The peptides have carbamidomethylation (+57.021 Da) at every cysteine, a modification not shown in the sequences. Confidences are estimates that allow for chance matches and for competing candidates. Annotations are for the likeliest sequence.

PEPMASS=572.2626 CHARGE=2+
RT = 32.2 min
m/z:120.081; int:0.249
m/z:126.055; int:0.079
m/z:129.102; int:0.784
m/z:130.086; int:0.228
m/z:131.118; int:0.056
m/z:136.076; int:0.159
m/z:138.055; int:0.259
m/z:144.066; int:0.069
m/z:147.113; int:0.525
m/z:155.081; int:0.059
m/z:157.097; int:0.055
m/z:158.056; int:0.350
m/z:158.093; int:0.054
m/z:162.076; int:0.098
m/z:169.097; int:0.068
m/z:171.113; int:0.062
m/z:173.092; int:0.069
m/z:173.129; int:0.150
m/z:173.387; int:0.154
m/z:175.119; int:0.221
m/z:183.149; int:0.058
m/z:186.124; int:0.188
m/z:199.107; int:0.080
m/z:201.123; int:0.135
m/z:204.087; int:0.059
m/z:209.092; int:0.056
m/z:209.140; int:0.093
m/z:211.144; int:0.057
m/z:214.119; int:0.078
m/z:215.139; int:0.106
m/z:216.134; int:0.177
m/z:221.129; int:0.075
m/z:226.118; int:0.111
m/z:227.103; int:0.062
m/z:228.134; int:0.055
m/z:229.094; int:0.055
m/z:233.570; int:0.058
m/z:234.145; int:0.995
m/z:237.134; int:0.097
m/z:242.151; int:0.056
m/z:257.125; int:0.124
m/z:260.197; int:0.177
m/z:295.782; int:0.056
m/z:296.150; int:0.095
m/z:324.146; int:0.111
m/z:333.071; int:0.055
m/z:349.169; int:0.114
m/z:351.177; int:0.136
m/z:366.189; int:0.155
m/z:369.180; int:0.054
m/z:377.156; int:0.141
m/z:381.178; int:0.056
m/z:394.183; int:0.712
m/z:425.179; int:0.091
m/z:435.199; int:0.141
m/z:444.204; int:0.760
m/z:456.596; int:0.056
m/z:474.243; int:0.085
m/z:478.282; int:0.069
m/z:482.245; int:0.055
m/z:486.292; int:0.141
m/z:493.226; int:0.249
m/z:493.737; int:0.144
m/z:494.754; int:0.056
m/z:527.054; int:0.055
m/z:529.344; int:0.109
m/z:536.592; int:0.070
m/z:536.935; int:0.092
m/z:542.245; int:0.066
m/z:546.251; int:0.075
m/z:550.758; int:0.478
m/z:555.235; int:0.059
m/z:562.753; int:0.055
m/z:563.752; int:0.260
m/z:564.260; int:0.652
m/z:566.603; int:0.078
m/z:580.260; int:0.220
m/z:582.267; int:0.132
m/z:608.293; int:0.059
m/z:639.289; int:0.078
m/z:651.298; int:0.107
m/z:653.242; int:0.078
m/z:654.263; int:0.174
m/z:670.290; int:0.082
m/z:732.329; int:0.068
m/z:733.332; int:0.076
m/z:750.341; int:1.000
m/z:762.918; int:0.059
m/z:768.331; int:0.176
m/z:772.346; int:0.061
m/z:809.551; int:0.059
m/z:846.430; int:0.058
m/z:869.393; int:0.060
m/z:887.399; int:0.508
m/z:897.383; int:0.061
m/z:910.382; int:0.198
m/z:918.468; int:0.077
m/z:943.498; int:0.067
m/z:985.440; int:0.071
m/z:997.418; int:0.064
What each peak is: 147.11 is y1 +K | 234.15 is y2 +S | 349.17 is y3 +D | 493.23 is y5 +GS | 564.26 is y6 +A | 750.34 is y7 +W | 887.40 is y8 +H | 444.20 is y8(2+) | 493.74 is y9(2+) +V | 158.06 is b1 +(carb)-N | 257.13 is b2 +V | 394.18 is b3 +H | 580.26 is b4 +W | 651.30 is b5 +A | 910.38 is b8 +GSD | 997.42 is b9 +S | 129.10 is y1-H2O | 130.09 is y1-NH3 | 216.13 is y2-H2O | 546.25 is y6-H2O | 732.33 is y7-H2O | 869.39 is y8-H2O | 435.20 is y8-H2O(2+) | 377.16 is b3-NH3 | 366.19 is a3 | 563.75 is precursor-NH3(2+) | 209.14 is internal VH-CO | 237.13 is internal VH | 296.15 is internal HW-CO | 324.15 is internal HW
Candidates, best first:
1) (carb)-NVHWAGSDSK	90%
Modified residues: carbamylation on the N-terminus
Formula: C48H70N16O17
Calculated mass: 1142.5105 Da
Intensity explained: 58%
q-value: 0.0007
Order taken from the database: G6-S7

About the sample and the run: Sample conditions: organism: human gut microbiota; material: fecal microbes (stool). The peptides result from digestion with trypsin. The spectra come from Orbitrap Fusion, and fragmentation was by HCD.